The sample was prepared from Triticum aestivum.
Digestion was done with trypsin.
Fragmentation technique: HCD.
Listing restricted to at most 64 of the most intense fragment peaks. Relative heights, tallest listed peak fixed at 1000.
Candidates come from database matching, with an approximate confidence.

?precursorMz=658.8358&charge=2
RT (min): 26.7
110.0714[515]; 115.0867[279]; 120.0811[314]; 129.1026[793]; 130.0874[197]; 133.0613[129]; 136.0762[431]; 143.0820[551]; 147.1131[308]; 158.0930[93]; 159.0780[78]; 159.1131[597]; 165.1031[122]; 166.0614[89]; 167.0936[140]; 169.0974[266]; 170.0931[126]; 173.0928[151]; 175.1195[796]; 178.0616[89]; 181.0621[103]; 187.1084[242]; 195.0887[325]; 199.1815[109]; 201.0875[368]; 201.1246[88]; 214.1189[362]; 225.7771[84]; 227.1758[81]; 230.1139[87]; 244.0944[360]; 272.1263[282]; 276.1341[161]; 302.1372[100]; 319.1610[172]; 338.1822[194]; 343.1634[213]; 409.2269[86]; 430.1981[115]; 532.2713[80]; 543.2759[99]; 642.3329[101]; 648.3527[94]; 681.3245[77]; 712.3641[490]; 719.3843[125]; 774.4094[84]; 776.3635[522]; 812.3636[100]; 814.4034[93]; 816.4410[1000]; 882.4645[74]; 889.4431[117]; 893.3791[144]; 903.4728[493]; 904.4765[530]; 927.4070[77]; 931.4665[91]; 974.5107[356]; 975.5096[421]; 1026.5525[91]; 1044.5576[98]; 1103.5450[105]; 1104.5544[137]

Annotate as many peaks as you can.
816.4410: y8; 175.1195: y1; 143.0820: b2; 904.4765: y9 M+1; 903.4728: y9; 975.5096: y10 M+1; 214.1189: b3; 974.5107: y10; 272.1263: internal AAE; 115.0867: a2; 343.1634: b4; 1104.5544: y11 M+1; 719.3843: y7; 1103.5450: y11; 543.2759: y11-H2O++; 648.3527: y6; 158.0930: y1-NH3

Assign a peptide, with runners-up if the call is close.
- AAAEASPATMAAVR 99%

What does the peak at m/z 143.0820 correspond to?
The peak at m/z 143.0820 is b2: the first 2 residues (AA), charge 1+.

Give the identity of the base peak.
The peak at m/z 816.4410 belongs to y8, i.e. the last 8 residues (PATMAAVR), charge 1+.

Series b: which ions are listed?
b2, b3 and b4.

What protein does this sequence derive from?
RRM domain-containing protein (LOC123190856, A0A3B6B7Q9), residues 87 to 100; number of other genes with the same peptide: 3.